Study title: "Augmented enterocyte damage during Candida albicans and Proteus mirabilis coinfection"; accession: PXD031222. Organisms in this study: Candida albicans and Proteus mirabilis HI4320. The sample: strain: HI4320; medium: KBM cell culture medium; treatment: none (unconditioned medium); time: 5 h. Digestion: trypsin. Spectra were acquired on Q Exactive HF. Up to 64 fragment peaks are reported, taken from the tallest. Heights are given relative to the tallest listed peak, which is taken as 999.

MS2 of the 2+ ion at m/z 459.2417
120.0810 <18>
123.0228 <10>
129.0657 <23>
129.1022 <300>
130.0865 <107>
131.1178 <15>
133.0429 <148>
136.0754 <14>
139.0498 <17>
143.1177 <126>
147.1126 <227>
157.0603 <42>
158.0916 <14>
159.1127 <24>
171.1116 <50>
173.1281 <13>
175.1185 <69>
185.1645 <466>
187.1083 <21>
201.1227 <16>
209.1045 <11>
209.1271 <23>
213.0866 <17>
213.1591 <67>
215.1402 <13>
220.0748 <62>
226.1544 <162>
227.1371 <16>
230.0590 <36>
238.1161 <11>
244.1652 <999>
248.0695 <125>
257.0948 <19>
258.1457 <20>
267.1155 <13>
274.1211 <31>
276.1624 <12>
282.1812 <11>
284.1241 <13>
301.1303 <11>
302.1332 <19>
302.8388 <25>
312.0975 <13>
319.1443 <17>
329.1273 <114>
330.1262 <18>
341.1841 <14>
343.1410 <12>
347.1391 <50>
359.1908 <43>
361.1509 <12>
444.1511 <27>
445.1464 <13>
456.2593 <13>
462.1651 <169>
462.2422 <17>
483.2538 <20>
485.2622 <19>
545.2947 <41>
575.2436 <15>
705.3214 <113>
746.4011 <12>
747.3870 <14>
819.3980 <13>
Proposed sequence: VIC[Carbamidomethyl]SVDPK - 0.99
Chemical formula: C39H68N10O13S
Monoisotopic mass: 916.4688 Da
Share of listed intensity explained: 81%
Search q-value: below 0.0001
Taxon: Proteus mirabilis
Observed mass: 916.469 Da
What each peak is:
mz,ion
129.1022,y1-H2O+
130.0865,y1-NH3+
133.0429,immonium C(cam)
147.1126,y1+
159.1127,internal-SV-CO
185.1645,a2+
187.1083,internal-SV
213.0866,internal-DP
213.1591,b2+
220.0748,internal-C[Carbamidomethyl]S-CO
226.1544,y2-H2O+
227.1371,y2-NH3+
230.0590,internal-C[Carbamidomethyl]S-H2O
244.1652,y2+
248.0695,internal-C[Carbamidomethyl]S
274.1211,internal-IC[Carbamidomethyl]
284.1241,internal-SVD-H2O
302.1332,internal-SVD
329.1273,internal-C[Carbamidomethyl]SV-H2O
341.1841,y3-H2O+
343.1410,internal-IC[Carbamidomethyl]S-H2O
347.1391,internal-C[Carbamidomethyl]SV
359.1908,y3+
361.1509,internal-IC[Carbamidomethyl]S
462.1651,internal-C[Carbamidomethyl]SVD
545.2947,y5+
705.3214,y6+